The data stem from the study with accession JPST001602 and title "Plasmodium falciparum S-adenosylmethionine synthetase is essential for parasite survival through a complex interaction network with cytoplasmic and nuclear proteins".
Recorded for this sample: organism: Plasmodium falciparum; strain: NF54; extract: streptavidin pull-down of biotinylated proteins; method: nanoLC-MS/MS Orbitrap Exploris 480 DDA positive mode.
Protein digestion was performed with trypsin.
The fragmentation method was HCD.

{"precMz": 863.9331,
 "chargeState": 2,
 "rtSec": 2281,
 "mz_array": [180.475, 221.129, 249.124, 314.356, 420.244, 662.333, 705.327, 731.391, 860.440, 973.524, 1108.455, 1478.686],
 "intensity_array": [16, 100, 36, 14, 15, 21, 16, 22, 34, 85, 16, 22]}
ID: TFYDNILENEDLLK 90%
PTMs: none
Chemical formula: C78H119N17O27
Mass error: +3.2 ppm
Share of listed intensity explained: 70%
Cleavages seen: 4 of 13
Measured neutral mass: 1725.852 Da
Ion assignments:
| m/z | ion |
|---|---|
| 221.13 | a2 |
| 249.12 | b2 |
| 731.39 | y6 |
| 860.44 | y7 |
| 973.52 | y8 |